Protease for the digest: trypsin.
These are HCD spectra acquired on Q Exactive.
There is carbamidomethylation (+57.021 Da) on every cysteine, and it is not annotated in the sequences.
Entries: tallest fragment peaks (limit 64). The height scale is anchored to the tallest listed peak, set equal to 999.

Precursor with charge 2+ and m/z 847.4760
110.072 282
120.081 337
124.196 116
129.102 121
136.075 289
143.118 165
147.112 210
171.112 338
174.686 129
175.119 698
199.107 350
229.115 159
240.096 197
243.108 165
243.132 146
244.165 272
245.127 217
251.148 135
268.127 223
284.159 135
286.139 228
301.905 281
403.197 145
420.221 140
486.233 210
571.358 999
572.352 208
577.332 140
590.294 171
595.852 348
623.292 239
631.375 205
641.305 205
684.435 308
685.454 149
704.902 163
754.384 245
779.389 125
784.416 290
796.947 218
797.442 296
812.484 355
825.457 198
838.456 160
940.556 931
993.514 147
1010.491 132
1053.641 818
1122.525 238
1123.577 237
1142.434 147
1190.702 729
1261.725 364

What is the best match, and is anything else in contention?
TPSFAHLQQIPSVIR
Estimated probability: 99%

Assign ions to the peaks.
110.072 → imm. H
120.081 → imm. F
171.112 → a2+
175.119 → y1+
199.107 → b2+
251.148 → int(HL)
268.127 → b3-H2O+
284.159 → int(PSV)
286.139 → b3+
403.197 → int(PSFA)
486.233 → b5-H2O+
571.358 → y5+
595.852 → y10++
623.292 → b6-H2O+
631.375 → y11++
641.305 → b6+
684.435 → y6+
704.902 → y12++
754.384 → b7+
796.947 → y14++
797.442 → y14++ isotope
812.484 → y7+
838.456 → parent-H2O++
940.556 → y8+
1010.491 → b9+
1053.641 → y9+
1123.577 → b10+
1190.702 → y10+
1261.725 → y11+

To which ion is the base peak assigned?
Ion: y5+. m/z: 571.358. Corresponds to the last 5 residues (PSVIR), charge 1+.

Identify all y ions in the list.
y1, y5, y6, y7, y8, y9, y10, y11, y12 and y14.

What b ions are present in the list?
b2, b3, b6, b7, b9 and b10.